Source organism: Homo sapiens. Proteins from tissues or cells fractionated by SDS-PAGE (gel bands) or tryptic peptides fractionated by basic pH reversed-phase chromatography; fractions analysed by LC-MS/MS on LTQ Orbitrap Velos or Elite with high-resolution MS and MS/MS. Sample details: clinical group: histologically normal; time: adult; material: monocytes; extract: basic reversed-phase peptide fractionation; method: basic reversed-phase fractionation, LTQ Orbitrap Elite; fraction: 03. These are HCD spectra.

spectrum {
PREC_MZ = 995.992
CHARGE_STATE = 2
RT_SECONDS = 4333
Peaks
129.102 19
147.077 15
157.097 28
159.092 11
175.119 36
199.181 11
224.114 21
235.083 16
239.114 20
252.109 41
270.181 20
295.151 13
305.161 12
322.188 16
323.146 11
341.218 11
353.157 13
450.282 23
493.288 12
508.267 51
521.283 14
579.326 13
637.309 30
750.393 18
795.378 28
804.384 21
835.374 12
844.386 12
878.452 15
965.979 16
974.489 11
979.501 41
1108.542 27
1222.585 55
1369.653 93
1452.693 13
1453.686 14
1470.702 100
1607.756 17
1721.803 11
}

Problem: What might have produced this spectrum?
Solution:
1) [Carbamyl]-LLNHTFNETQIEWFR [almost certain]

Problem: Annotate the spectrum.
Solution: 129.10 = a1, 157.10 = b1, 159.09 = Imm-W, 175.12 = y1, 224.11 = internal NH-CO, 239.11 = internal HT, 252.11 = internal NH, 270.18 = b2, 305.16 = y2-NH3, 322.19 = y2, 353.16 = internal NHT, 493.29 = a4, 508.27 = y3, 521.28 = b4, 637.31 = y4, 750.39 = y5, 795.38 = y12-H2O++, 804.38 = y12++, 878.45 = y6, 979.50 = y7, 1108.54 = y8, 1222.59 = y9, 1369.65 = y10, 1452.69 = y11-H2O, 1453.69 = y11-NH3, 1470.70 = y11, 1607.76 = y12, 1721.80 = y13

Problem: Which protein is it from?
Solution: Aconitate hydratase, mitochondrial (ACO2, Q99798), residues 753 to 767.